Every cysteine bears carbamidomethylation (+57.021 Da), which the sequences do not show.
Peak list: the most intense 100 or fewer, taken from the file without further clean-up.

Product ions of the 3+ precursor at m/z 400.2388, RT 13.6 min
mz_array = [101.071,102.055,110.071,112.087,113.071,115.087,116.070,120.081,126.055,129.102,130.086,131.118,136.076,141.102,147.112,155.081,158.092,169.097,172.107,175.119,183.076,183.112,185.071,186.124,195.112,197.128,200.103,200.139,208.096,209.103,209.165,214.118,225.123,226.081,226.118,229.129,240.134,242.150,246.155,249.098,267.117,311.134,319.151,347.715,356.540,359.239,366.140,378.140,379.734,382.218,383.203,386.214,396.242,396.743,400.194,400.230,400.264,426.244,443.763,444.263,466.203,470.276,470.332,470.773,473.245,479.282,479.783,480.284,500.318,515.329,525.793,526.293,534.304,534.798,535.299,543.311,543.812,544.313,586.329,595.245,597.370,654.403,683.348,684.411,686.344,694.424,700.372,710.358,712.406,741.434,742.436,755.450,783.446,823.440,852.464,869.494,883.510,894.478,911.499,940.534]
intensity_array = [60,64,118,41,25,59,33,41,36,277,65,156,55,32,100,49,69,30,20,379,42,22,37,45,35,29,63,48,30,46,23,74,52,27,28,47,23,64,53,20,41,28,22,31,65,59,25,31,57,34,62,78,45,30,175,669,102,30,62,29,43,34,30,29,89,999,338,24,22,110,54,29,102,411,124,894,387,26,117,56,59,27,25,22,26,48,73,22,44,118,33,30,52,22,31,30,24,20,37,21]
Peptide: IQAQSRGVLAR
Assignment confidence: 0.99
Close rivals: none close
Mods: none | Theoretical neutral mass: 1197.6942 Da | Bonds covered: 8 of 10 | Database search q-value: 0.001 | Protein's organism: Homo sapiens | Precursor neutral mass: 1197.695 Da | Residues whose order the peaks leave open: S5-R6, G7-V8
Fragment ions:
y9(2+): 479.282
y10(2+): 543.311
internal-SRGV: 400.230
y10-17(2+): 534.798
y10(2+) 13C: 543.812
y1: 175.119
y9(2+) 13C: 479.783
y10-17(2+) 13C: 535.299
y7-17: 741.434
y5: 515.329
y10-18(2+): 534.304
y1-17: 158.092
b2: 242.150
internal-QA: 200.103
y8(2+): 443.763
imm. Q: 101.071
y3: 359.239
y7(2+): 379.734
y2: 246.155
b2-17: 225.123
y2-17: 229.129
imm. R-17: 112.087
y9-18(2+): 470.276
y7-17 13C: 742.436
y8-17: 869.494
y8(2+) 13C: 444.263
y6-17: 654.403
y10(2+) 13C2: 544.313
y9(2+) 13C2: 480.284
b8-17: 823.440
y9-17: 940.534
internal-QA-28: 172.107

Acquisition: Source organism: Homo sapiens. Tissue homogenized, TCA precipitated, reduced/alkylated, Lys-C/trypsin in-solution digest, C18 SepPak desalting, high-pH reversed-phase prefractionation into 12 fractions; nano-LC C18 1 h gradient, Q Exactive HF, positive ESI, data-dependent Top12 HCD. The protease here was trypsin. The fragmentation method was HCD.